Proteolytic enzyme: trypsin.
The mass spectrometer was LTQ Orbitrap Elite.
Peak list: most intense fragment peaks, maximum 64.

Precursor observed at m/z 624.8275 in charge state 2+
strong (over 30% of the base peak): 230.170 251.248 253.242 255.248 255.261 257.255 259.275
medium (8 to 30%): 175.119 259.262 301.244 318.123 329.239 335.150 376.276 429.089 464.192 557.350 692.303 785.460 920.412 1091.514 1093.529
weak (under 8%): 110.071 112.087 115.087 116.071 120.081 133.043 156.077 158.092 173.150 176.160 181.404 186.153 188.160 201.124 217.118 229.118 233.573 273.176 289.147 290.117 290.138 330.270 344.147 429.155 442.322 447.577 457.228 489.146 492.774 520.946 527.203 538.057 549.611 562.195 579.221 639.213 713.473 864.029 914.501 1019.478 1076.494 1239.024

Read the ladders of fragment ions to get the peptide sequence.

In neutral form, the 2+ precursor at m/z 624.8275 has a mass of 1247.640 Da.

Reading from the C-terminal end, the y series starts at water plus a proton (19.018):
y1 175.119: +156.101 = R
y2 335.150: +160.031 = C(+57.02)
y3 464.192: +129.042 = E
y4 579.221: +115.029 = D
y5 692.303: +113.082 = L/I
y7 920.412: +228.109 = possibly D + L/I, or E + V, or M + P
Step from the last y ion to MH+: 328.24 = V with the terminal +229.16

b series (read from the N-terminus; start 1.007, a proton):
b1 329.239: +328.232 = V with the terminal +229.16
b2 442.322: +113.083 = L/I
b3 557.350: +115.028 = D
b5 785.460: +228.110 = possibly D + L/I, or E + V, or M + P
b6 914.501: +129.041 = E
From the final b ion to the full peptide (MH+, water subtracted): 316.14 = possibly C(+57.02) + R

Peptide: [TMT6plex]-VIDIDEC[Carbamidomethyl]R | calculated mass: 1247.638 Da. Telling L from I takes more than these masses.

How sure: almost certain
Fragment assignments: 175.119 (y1), 335.150 (y2), 464.192 (y3), 579.221 (y4), 290.117 (y4^2+), 692.303 (y5), 920.412 (y7), 329.239 (b1), 442.322 (b2), 557.350 (b3), 785.460 (b5), 914.501 (b6), 158.092 (y1-NH3), 318.123 (y2-NH3), 562.195 (y4-NH3), 301.244 (a1), 344.147 (DID internal), 457.228 (IDID internal), 112.087 (imm. R-NH3), 133.043 (imm. C(cam)), 230.170 (whole tag)